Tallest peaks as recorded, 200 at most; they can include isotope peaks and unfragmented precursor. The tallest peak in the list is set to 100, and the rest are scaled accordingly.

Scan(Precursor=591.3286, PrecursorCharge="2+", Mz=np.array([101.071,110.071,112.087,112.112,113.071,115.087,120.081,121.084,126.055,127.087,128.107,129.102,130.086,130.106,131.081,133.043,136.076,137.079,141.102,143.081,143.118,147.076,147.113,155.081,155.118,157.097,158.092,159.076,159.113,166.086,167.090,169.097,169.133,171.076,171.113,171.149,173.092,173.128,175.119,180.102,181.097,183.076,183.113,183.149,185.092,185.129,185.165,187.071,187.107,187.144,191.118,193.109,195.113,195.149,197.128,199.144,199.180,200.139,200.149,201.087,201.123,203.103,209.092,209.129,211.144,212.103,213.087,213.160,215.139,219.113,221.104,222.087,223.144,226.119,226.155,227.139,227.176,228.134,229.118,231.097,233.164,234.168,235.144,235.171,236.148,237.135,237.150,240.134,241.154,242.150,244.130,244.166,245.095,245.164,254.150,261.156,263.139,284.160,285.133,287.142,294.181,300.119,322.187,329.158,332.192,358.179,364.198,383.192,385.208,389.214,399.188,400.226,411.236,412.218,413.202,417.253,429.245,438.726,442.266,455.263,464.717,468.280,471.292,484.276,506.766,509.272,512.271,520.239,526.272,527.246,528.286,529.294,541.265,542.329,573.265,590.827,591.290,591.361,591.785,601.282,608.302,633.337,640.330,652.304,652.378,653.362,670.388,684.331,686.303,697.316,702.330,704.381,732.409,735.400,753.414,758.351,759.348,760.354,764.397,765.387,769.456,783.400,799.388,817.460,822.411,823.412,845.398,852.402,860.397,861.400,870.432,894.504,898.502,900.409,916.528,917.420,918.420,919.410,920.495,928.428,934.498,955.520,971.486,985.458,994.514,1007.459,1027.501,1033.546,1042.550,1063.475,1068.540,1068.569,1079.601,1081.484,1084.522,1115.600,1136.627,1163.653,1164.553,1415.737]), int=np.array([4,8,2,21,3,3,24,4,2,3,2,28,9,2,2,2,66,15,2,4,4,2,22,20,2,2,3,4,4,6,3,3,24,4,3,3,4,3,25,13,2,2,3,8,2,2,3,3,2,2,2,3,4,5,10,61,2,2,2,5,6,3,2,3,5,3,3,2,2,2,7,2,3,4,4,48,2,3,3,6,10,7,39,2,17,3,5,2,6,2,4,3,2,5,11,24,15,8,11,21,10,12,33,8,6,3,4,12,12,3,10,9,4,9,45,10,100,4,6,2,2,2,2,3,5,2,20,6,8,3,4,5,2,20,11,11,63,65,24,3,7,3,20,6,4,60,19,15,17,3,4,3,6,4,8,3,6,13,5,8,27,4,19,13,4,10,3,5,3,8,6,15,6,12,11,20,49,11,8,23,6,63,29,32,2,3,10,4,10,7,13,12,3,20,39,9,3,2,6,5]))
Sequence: (+26)-ISGEVQLPANK (leaning)
Labelled peaks: 429.245 y4, 955.520 y9, 199.144 a2, 653.362 y6-NH3, 227.139 b2, 413.202 b4, 129.102 y1-H2O, 769.456 y7, 261.156 y2, 147.113 y1, 112.112 a1, 542.329 y5, 640.330 b6, 512.271 b5, 670.388 y6, 385.208 a4, 1042.550 y10, 130.086 y1-NH3, 412.218 y4-NH3, 284.160 b3, 753.414 b7, 332.192 y3, 898.502 y8, 735.400 b7-H2O, 101.071 imm. Q, 411.236 y4-H2O, 244.130 y2-NH3, 209.129 b2-H2O, 484.276 a5, 200.149 a2 iso1, 130.106 y1-H2O iso1

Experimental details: organism=Nicotiana benthamiana. Enzyme used for proteolysis: trypsin. Fragment m/z values are singly charged equivalents where a charge could be assigned, and as recorded otherwise.